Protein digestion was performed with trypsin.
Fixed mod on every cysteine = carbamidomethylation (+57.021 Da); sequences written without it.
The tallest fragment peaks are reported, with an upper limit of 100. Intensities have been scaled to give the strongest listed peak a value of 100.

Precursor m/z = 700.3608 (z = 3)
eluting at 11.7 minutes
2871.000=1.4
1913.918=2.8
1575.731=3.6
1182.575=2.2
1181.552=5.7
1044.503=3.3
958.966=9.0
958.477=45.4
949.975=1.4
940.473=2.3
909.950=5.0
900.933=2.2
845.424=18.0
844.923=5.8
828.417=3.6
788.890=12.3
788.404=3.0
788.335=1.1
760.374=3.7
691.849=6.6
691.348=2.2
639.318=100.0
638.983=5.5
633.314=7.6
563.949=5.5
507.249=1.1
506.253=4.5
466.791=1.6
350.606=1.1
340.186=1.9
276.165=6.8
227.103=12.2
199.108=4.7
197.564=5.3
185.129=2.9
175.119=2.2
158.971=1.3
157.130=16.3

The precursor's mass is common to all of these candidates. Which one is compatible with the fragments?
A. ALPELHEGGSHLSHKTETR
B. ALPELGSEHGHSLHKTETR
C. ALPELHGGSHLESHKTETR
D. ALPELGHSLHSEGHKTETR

D - ALPELGHSLHSEGHKTETR. b and y ions matched to peaks: 6 for A, 6 for B, 7 for C and 10 for D.

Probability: 0.99
Peak assignments: 157.130 (a2); 175.119 (y1); 185.129 (b2); 199.108 (int. PE-28); 227.103 (int. PE); 276.165 (y2); 340.186 (int. LPE); 506.253 (y4); 638.983 (y17^3+); 639.318 (y11-17^2+); 691.348 (y12^2+); 788.404 (b15-18^2+); 788.890 (b15-17^2+); 828.417 (y7); 844.923 (y15^2+); 900.933 (y16-17^2+); 1044.503 (y9); 1181.552 (y10); 1575.731 (y14)